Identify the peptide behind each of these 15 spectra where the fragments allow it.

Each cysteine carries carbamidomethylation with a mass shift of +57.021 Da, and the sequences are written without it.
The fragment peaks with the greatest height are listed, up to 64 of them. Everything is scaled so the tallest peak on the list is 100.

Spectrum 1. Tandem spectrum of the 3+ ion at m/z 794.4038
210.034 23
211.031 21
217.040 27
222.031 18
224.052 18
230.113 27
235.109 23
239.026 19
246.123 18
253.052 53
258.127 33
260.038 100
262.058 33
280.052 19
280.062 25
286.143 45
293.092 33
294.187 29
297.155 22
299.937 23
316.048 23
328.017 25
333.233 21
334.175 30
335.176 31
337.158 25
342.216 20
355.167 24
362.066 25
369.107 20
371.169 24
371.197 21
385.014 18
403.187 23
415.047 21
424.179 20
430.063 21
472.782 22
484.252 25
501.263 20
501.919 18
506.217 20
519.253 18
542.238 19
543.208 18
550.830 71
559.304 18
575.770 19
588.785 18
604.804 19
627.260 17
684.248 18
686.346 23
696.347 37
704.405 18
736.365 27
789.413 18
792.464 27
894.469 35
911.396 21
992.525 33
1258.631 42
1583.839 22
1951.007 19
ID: GANTSFVKNPTGNTVVM[+15.9949]QPQFK
Chance of being right: 60%
Also possible: something unlisted, probability 40%
Peaks accounted for: y2 294.187, b14-H2O²⁺ 686.346, b15-NH3²⁺ 736.365, y8 992.525, y17 1951.007

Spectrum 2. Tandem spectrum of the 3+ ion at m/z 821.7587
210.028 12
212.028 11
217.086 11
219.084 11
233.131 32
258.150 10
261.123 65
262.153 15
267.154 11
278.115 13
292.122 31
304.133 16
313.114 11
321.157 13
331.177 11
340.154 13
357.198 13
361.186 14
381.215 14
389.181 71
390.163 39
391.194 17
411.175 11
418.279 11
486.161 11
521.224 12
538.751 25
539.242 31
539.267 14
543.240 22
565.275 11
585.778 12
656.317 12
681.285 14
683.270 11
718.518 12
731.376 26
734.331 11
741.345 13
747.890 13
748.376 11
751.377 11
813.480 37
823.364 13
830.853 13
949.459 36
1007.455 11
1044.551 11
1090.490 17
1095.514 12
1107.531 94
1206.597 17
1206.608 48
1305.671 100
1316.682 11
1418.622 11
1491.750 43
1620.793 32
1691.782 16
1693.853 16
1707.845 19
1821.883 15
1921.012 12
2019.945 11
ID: DELNALLTTSEYSNVPVNDIKK
Chance of being right: 60%
Also possible: something unlisted, probability 40%
Peaks accounted for: a2 217.086, b3-H2O 340.154, b5 543.240, b6 656.317, y7 813.480, y19-H2O²⁺ 1044.551, y17 1921.012

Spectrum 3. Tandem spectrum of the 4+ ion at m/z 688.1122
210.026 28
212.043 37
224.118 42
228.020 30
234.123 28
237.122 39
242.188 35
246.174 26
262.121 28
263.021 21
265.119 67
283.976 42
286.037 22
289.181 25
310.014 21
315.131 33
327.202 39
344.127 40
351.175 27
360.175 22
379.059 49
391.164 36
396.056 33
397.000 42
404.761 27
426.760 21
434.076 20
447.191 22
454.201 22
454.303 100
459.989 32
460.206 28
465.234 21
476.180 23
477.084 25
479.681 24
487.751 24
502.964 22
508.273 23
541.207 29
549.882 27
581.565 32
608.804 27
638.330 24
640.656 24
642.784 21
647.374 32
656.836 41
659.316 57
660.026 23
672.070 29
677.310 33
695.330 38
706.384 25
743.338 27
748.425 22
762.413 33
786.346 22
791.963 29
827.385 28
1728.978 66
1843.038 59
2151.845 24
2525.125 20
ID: TYVTPDMVNFELKPYVNANVPPLK
Chance of being right: 90%
Mods: none
Bonds covered: 6 of 23
Peaks accounted for: a2 237.122, y2-H2O 242.188, b2 265.119, internal PDM 344.127, internal NFE 391.164, y4 454.303, b4 465.234, b6-H2O 659.316, b6 677.310, y20³⁺ 762.413, y15 1728.978, y16 1843.038

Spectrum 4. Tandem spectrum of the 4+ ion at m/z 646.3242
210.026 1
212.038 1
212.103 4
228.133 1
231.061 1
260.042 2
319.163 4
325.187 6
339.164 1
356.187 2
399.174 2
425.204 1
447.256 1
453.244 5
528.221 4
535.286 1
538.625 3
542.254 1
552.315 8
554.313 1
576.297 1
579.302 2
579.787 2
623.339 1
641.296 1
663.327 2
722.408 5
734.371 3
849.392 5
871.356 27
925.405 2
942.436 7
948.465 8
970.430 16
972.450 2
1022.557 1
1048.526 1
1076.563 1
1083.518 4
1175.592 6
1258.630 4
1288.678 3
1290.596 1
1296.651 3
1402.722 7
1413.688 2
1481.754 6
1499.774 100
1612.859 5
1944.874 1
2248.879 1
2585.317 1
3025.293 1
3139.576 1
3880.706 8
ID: NFHELDDVLPNIQVVDASEKDGK
Chance of being right: 99%
Mods: none
Bonds covered: 16 of 22
Peaks accounted for: internal PN 212.103, internal NI 228.133, internal DD 231.061, y3 319.163, internal LPN 325.187, b3 399.174, y8²⁺ 425.204, y4 447.256, internal PNIQ 453.244, b4 528.221, b9²⁺ 542.254, internal PNIQV 552.315, y5 576.297, y11-H2O²⁺ 579.302, y11-NH3²⁺ 579.787, b5 641.296, y6 663.327, y7 734.371, y8 849.392, b7 871.356, a8 942.436, y9 948.465, b8 970.430, b9 1083.518, y11 1175.592, y12 1288.678, y13 1402.722, y14-H2O 1481.754, y14 1499.774, y15 1612.859

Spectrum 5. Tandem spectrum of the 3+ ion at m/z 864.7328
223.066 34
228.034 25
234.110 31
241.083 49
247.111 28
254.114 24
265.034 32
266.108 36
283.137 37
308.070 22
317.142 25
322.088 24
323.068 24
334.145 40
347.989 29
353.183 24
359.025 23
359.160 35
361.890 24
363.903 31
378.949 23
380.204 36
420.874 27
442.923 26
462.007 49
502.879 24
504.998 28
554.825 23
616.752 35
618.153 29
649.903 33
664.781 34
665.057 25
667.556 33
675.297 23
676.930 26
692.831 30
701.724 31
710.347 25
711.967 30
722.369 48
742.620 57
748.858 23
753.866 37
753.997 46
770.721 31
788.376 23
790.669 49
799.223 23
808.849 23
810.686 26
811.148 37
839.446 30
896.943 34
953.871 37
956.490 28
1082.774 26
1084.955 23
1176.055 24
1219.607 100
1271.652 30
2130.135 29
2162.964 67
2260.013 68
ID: SASSPANADTDIQDSSTPSTSPSGRR
Chance of being right: 60%
Also possible: something unlisted, probability 40%
Peaks accounted for: y15²⁺ 788.376, y12 1219.607, y21 2162.964, y22 2260.013

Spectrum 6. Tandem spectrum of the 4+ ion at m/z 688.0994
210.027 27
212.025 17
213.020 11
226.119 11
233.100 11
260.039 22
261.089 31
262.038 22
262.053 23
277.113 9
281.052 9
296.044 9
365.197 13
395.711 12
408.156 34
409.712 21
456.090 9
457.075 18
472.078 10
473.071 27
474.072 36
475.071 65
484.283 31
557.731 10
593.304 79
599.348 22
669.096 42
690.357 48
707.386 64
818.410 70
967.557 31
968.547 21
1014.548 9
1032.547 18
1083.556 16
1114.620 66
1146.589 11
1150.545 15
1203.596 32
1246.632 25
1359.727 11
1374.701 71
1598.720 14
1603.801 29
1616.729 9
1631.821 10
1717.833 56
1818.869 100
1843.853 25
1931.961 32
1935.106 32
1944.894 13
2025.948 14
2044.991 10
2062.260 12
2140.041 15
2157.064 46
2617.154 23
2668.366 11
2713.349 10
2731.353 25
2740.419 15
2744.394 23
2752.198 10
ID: LHNIDPQLTNDEITSELSQYYKK
Chance of being right: 90%
Mods: none
Bonds covered: 9 of 22
Peaks accounted for: b3 365.197, b7²⁺ 409.712, b5 593.304, b6 690.357, b7 818.410, b9-H2O 1014.548, b9 1032.547, b10 1146.589, y10 1246.632, y11 1359.727, y13 1603.801, y14 1717.833, y15 1818.869, y16 1931.961, y18-NH3 2140.041, y18 2157.064

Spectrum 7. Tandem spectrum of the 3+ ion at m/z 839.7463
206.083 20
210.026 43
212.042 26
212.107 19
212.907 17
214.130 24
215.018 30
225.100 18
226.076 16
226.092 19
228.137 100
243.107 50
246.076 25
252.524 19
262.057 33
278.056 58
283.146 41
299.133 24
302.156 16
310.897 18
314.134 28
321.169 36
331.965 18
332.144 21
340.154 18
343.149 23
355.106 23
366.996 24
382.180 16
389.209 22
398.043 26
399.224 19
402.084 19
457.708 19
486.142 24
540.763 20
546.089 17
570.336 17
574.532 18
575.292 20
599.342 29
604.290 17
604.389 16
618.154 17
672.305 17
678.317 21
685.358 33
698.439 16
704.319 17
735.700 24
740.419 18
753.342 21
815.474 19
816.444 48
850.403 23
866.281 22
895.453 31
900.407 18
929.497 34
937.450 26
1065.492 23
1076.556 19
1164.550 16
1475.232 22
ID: DLDDRGNSAGLTSGTVEMVPINQK
Chance of being right: 60%
Also possible: something unlisted, probability 40%
Peaks accounted for: b5-H2O²⁺ 299.133, y3 389.209, y5 599.342, b6 672.305

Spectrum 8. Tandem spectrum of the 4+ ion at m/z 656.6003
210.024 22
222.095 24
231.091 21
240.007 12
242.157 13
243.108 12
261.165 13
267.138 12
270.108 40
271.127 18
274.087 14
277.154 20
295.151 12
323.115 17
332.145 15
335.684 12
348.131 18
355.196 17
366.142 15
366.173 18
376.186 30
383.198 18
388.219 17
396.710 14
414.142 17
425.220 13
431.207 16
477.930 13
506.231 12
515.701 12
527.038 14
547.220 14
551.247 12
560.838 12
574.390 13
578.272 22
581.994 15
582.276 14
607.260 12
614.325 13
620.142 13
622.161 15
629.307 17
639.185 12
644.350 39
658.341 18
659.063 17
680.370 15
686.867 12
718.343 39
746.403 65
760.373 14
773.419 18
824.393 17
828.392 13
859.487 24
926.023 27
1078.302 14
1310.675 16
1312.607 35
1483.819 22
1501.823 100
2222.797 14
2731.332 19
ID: GQGALGYAQYLPGDIFLLTEQQLK
Chance of being right: 60%
Also possible: something unlisted, probability 40%
Peaks accounted for: b3 243.108, internal PGD 270.108, internal DIF 376.186, b7-H2O 629.307, b8 718.343, y6 746.403, b9-H2O 828.392, y7 859.487, y13-H2O 1483.819, y13 1501.823

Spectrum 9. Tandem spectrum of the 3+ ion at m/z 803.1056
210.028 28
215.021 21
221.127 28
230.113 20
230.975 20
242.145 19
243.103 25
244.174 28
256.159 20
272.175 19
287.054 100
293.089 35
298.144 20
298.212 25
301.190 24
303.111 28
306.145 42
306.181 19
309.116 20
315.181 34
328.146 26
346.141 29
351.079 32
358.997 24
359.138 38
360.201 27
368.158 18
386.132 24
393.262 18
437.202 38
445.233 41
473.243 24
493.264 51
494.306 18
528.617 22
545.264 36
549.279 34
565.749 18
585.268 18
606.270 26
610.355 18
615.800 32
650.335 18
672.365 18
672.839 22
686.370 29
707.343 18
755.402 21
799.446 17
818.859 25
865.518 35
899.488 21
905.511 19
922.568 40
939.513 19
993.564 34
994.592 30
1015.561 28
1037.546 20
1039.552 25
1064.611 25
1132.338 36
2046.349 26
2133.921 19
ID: LTDKDILEGMNLAAGPVNVAIPR
Chance of being right: 90%
Mods: none
Bonds covered: 9 of 22
Peaks accounted for: y2 272.175, b9²⁺ 493.264, b11²⁺ 615.800, b6 686.370, b7 799.446, y8 865.518, y9-NH3 905.511, y10 993.564, y20²⁺ 1039.552, y11 1064.611

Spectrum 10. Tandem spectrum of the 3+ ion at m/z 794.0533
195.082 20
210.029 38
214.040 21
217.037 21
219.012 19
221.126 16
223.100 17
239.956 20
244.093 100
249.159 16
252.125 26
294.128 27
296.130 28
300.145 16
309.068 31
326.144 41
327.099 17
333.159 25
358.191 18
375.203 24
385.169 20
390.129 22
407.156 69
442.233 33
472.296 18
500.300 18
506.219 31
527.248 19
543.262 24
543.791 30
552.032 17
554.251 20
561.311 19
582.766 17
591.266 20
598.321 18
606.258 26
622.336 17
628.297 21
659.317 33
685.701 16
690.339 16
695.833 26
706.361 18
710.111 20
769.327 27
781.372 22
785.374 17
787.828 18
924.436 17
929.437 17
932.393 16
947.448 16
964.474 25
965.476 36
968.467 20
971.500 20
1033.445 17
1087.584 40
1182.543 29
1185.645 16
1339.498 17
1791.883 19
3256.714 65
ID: SDPTRVSINDISMTEFDPISR
Chance of being right: 60%
Also possible: something unlisted, probability 40%
Peaks accounted for: y4 472.296, b10²⁺ 543.262, y10-H2O²⁺ 582.766, y8-NH3 947.448, y8 964.474, y10 1182.543

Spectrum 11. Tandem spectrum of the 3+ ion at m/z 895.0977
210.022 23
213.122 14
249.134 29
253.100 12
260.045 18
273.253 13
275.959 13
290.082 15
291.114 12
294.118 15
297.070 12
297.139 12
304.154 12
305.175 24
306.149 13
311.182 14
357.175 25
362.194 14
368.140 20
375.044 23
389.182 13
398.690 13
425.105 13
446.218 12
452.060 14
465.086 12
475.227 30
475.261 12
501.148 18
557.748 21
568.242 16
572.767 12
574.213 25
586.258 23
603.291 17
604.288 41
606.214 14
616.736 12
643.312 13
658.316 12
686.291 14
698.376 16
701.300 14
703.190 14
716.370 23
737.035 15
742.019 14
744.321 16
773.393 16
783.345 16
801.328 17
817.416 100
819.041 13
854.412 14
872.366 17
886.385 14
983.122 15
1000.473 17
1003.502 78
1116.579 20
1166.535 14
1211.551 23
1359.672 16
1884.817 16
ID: EIAPWCEIDPINELWTLQNGER
Chance of being right: 90%
Mods: only the fixed ones
Bonds covered: 9 of 21
Peaks accounted for: y4 475.227, y5-NH3 586.258, y5 603.291, y6 716.370, internal PWCEID 801.328, y7 817.416, b7 886.385, y8 1003.502, y9 1116.579, b10 1211.551, y11 1359.672

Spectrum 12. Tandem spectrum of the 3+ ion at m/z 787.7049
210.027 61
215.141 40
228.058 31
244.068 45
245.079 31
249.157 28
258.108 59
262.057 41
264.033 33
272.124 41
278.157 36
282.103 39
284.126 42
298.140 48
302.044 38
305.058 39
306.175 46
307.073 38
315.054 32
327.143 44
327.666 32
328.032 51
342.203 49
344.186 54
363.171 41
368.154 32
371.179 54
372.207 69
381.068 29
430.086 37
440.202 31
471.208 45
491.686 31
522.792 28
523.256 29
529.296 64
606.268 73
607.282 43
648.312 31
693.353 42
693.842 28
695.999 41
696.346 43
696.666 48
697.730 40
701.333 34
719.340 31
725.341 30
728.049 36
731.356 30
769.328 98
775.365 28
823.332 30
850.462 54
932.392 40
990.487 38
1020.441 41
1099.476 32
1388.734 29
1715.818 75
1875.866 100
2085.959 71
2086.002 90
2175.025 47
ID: STSPLCSQDERNLVSYFMAR
Chance of being right: 60%
Also possible: something unlisted, probability 40%
Peaks accounted for: b3-H2O 258.108, y11²⁺ 693.353, y17³⁺ 695.999, y14 1715.818, y15 1875.866, y17 2086.002

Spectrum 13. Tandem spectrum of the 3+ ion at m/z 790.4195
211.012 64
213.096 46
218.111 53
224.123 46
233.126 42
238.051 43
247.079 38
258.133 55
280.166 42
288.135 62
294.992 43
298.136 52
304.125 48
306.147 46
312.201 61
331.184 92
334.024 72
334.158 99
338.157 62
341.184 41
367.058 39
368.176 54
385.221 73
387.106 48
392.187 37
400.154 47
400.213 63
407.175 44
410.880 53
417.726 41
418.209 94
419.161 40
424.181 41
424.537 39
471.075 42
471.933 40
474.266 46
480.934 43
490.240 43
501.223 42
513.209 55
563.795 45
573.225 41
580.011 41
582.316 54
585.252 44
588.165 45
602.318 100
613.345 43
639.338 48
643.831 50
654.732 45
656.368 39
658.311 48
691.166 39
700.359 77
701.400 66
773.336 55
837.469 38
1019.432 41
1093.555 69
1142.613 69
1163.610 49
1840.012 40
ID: QVATTLGYLDTLSSFAVLANER
Chance of being right: 90%
Mods: none
Bonds covered: 6 of 21
Peaks accounted for: b4 400.213, y3 418.209, y5 602.318, y6 701.400, y10 1093.555, b11 1163.610

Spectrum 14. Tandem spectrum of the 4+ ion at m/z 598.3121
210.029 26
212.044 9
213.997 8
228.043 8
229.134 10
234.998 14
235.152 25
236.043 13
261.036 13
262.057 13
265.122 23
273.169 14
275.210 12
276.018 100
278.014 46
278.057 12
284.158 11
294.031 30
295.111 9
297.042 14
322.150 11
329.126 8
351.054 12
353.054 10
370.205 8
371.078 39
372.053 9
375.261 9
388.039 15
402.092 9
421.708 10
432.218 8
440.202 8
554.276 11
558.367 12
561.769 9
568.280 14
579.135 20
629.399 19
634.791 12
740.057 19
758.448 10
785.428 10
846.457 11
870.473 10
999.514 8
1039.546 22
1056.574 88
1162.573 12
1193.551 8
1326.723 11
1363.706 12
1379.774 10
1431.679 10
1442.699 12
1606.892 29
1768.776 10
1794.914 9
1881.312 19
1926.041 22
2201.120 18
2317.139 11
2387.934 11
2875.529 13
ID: ATYEDVDRILGTPNSEASPVKK
Chance of being right: 90%
Mods: none
Bonds covered: 7 of 21
Peaks accounted for: y2 275.210, y5 558.367, y6 629.399, y20³⁺ 740.057, y7 758.448, y10-NH3 1039.546, y10 1056.574, y18 1926.041, y20-NH3 2201.120

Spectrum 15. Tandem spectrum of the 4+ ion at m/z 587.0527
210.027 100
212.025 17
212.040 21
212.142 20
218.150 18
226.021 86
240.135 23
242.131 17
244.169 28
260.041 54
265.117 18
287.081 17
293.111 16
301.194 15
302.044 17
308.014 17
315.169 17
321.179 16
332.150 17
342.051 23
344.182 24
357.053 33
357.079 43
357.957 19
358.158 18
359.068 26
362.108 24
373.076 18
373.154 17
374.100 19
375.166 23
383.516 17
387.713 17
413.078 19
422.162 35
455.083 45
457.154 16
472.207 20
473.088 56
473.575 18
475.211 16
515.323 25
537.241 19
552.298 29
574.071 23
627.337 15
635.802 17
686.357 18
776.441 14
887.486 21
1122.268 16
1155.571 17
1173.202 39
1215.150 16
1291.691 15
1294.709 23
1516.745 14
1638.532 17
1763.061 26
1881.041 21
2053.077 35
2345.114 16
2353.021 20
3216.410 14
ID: YESSPSHIELVVTEKEEAVAK
Chance of being right: 60%
Also possible: something unlisted, probability 40%
Peaks accounted for: y2 218.150, a2 265.117, b2 293.111, y10²⁺ 552.298, y19 2053.077

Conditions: The sample originates from Saccharomyces cerevisiae. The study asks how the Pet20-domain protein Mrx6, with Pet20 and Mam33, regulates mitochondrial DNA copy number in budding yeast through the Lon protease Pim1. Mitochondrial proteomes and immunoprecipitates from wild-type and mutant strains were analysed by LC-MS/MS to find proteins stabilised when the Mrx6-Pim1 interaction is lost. Proteolysis: trypsin. Acquisition instrument: impact II. Peaks come from MaxQuant's processed lists, in which most multiply charged fragments are given as 1+.